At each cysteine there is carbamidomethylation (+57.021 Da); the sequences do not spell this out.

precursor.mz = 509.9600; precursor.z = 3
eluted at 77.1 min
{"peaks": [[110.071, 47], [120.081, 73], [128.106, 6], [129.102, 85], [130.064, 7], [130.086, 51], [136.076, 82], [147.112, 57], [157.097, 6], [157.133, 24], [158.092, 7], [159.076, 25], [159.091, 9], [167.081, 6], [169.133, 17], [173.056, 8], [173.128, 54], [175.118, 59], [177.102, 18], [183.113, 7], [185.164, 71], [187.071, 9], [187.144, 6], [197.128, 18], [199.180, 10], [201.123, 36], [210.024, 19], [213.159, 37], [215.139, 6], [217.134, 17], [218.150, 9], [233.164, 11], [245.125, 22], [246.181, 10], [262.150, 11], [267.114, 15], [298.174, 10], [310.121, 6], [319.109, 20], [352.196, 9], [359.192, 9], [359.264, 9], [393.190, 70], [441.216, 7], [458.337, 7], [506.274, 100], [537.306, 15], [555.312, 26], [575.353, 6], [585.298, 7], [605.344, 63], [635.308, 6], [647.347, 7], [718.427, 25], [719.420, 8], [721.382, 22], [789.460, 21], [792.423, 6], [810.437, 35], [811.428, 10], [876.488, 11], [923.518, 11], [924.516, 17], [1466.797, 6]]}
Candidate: KEPVTPSALVLMSR (highly likely, 90%)
Modifications: none
Chemical formula: C67H118N18O20S
Cleavages seen: 9 of 13
Protein match: Aurora kinase B (AURKB, Q96GD4)
Protein positions: 31-44
Species: Homo sapiens
Neutral mass: 1526.858 Da
Residues the ladder does not order: K1-T5
Ion assignments: y4 506.274; y3 393.190; y5 605.344; y1 175.118; b8 810.437; b5 555.312; y6 718.427; b7-H2O 721.382; y2-NH3 245.125; y7 789.460; b5-H2O 537.306; y2 262.150; b9 923.518; y8 876.488; int PVT 298.174; y1-NH3 158.092; b8-H2O 792.423

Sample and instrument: Sample species: Homo sapiens. Experimental condition: material: cultured cells; fraction: HILIC fraction 10. Cleaved with trypsin. The peptide ions were fragmented by HCD.